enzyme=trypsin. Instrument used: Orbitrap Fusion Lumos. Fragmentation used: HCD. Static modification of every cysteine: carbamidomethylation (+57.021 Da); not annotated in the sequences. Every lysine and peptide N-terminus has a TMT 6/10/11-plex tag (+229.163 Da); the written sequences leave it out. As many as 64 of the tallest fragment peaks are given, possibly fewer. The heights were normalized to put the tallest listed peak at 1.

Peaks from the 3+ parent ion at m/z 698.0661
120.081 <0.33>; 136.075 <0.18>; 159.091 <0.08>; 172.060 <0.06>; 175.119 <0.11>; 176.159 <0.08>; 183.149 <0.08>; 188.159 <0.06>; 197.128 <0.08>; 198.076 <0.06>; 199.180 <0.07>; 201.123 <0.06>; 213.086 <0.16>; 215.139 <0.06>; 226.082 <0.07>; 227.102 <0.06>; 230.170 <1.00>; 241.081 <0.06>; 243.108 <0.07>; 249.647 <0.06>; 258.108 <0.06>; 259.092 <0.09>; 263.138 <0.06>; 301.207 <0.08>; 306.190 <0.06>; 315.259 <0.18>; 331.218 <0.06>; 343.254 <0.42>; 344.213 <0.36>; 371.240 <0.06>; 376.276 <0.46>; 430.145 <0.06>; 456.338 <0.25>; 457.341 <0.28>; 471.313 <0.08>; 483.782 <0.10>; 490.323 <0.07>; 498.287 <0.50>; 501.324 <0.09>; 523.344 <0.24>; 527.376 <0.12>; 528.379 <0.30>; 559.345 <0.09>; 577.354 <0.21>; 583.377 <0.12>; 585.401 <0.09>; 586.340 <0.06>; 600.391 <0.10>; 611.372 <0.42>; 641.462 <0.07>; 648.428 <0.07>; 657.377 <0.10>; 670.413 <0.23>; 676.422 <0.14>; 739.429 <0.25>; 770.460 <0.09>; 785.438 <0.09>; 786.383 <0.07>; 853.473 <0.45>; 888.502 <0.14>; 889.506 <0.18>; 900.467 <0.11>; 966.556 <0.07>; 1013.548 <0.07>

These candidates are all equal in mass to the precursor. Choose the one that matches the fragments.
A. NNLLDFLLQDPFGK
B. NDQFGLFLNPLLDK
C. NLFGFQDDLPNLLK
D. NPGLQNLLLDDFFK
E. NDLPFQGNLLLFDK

Candidate D, NPGLQNLLLDDFFK.

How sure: very strong
Fragment annotation: 120.08 = F immonium, 230.17 = whole tag, 344.21 = b1, 376.28 = y1, 498.29 = b3, 523.34 = y2, 583.38 = a4, 611.37 = b4, 670.41 = y3, 739.43 = b5, 785.44 = y4, 853.47 = b6, 900.47 = y5, 966.56 = b7, 1013.55 = y6